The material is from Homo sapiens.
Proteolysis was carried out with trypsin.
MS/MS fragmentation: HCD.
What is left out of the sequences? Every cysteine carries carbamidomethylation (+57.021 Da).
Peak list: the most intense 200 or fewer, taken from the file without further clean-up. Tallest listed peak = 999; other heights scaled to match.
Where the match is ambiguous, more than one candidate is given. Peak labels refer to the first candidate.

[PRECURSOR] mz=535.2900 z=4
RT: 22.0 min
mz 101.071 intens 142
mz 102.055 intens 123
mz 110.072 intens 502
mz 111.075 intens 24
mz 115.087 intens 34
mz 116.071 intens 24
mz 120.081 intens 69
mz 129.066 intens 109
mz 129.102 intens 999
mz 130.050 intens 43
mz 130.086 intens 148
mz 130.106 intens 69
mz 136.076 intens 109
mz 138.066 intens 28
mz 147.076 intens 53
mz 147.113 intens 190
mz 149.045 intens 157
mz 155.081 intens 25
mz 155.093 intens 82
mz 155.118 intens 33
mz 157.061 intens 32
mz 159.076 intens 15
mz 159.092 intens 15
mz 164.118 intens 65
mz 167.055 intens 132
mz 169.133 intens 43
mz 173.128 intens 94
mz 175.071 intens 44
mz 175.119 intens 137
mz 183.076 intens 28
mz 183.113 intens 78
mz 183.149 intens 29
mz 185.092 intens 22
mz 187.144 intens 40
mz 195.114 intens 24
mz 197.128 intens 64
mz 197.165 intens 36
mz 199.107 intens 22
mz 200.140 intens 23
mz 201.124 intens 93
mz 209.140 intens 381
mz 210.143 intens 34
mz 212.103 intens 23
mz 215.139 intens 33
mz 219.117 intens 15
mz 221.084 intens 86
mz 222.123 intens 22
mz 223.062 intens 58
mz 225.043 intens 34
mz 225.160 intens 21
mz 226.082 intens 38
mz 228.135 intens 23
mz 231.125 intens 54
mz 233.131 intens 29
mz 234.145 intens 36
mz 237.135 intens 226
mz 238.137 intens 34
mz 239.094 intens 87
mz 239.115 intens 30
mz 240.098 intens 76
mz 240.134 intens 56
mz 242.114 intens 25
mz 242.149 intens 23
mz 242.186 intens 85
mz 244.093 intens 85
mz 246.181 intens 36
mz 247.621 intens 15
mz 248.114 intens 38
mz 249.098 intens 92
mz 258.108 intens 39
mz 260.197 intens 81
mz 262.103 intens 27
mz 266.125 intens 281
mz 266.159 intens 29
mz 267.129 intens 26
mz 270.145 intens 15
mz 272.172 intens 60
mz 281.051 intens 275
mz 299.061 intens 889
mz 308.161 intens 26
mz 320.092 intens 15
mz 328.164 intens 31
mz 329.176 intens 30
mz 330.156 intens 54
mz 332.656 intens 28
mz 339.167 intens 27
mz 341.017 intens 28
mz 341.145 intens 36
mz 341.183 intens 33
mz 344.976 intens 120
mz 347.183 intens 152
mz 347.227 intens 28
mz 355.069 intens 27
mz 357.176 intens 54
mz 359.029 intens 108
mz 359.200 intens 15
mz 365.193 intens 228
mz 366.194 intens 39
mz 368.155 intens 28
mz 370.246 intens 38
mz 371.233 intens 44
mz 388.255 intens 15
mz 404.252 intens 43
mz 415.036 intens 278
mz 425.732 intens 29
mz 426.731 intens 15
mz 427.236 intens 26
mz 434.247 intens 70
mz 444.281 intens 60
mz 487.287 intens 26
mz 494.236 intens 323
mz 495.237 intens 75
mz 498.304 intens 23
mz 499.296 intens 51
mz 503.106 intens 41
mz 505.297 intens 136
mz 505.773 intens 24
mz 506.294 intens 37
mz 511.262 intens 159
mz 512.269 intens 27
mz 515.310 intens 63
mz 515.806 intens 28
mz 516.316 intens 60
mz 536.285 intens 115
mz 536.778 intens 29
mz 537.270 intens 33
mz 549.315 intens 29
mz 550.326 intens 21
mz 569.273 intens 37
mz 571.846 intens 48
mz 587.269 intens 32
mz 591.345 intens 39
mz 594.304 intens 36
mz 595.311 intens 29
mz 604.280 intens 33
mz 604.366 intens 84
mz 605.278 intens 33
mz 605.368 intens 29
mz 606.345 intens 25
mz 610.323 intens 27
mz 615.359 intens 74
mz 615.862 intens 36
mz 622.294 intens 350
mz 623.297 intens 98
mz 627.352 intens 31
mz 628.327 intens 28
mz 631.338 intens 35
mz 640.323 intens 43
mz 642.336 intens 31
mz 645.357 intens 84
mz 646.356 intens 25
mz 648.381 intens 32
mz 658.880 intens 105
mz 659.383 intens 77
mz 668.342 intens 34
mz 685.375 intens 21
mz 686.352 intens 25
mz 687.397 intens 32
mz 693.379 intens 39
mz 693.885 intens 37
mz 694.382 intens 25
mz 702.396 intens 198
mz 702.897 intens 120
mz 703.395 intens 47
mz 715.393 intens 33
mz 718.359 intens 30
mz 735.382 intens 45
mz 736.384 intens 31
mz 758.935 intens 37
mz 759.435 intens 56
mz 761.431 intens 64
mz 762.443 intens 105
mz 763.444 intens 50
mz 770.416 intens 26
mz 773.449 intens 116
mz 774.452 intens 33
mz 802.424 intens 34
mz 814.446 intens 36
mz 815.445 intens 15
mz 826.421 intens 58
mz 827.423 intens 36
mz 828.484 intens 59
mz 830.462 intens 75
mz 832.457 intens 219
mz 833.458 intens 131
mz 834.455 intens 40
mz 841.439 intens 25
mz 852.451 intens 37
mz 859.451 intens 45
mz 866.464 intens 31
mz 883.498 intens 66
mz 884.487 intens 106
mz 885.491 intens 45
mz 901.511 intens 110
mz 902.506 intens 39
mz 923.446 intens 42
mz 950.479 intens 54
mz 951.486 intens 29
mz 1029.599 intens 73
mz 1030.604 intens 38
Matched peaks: y1+ +K (147.113) | y2+ +L (260.197) | y3+ +Q (388.255) | y5+ +EQ (645.357) | y6+ +K (773.449) | y7+ +Q (901.511) | y8+ +K (1029.599) | y8++ (515.310) | y9++ +L (571.846) | y10++ +S (615.359) | y11++ +S (658.880) | y12++ +S (702.396) | y13++ +L (758.935) | y13+++ (506.294) | b2+ +HQ (266.125) | b3+ +V (365.193) | b4+ +E (494.236) | b4++ (247.621) | b5+ +Q (622.294) | b6+ +L (735.382) | y1-H2O+ (129.102) | y1-NH3+ (130.086) | y2-H2O+ (242.186) | y3-H2O+ (370.246) | y3-NH3+ (371.233) | y4-H2O+ (498.304) | y5-H2O+ (627.352) | y5-NH3+ (628.327) | y7-H2O+ (883.498) | y7-NH3+ (884.487) | y14-NH3++ (814.446) | b2-H2O+ (248.114) | b2-NH3+ (249.098) | b3-H2O+ (347.183) | b5-H2O+ (604.280) | b6-NH3+ (718.359) | b11-H2O++ (610.323) | int. SSS-H2O (244.093) | int. SSS (262.103) | int. QVE-H2O (339.167) | int. QVE (357.176) | imm Q (101.071) | imm E (102.055) | imm H (110.072) | imm H isotope (111.075) | y1-H2O+ isotope (130.106) | b2+ isotope (267.129) | b3+ isotope (366.194) | b4+ isotope (495.237) | y10++ isotope (615.862) | b5+ isotope (623.297) | y5+ isotope (646.356) | y11++ isotope (659.383) | y12++ isotope (702.897) | y12++ 2nd isotope (703.395) | b6+ isotope (736.384) | y13++ isotope (759.435) | y6+ isotope (774.452) | y7-NH3+ isotope (885.491) | y8+ isotope (1030.604)
Call: HQVEQLSSSLKQKEQQLK
Assignment confidence: 90%
Modified residues: none
Theoretical neutral mass: 2137.1491 Da
Precursor error: -8.5 ppm
Explained intensity: 43%
Bonds covered: 15 of 17
Stretches of unproven order: H1-Q2, E14-Q15